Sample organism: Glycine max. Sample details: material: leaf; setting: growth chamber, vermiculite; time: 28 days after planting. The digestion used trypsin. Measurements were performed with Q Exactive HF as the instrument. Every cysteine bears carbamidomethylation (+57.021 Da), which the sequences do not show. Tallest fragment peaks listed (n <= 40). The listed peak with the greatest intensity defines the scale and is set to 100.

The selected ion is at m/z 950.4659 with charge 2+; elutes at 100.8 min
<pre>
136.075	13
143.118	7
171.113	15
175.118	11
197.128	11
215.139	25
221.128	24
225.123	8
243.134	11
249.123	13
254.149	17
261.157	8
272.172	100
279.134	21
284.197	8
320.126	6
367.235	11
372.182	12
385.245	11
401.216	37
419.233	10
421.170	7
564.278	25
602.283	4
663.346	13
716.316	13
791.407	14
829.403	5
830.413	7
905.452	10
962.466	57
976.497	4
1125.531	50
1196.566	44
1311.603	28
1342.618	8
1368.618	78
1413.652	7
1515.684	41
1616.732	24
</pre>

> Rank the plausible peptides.
IGITFGDAYGNQVYEPR
P(correct): 0.99

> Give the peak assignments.
136.075 [imm. Y], 143.118 [a2], 171.113 [b2], 175.118 [y1], 197.128 [internal IT-H2O], 215.139 [internal IT], 221.128 [internal TF-CO], 249.123 [internal TF], 272.172 [y2], 284.197 [b3], 320.126 [internal FGD], 367.235 [b4-H2O], 385.245 [b4], 401.216 [y3], 421.170 [internal TFGD], 564.278 [y4], 663.346 [y5], 791.407 [y6], 905.452 [y7], 962.466 [y8], 1125.531 [y9], 1196.566 [y10], 1311.603 [y11], 1368.618 [y12], 1515.684 [y13], 1616.732 [y14]

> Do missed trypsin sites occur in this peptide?
Zero missed sites.

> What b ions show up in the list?
b2, b3 and b4.

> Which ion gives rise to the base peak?
Peak at m/z 272.172, assigned y2: the last 2 residues (PR), charge 1+.

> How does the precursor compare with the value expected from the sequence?
The calculated m/z equals 950.4654; accordingly, the error equals +0.5 ppm.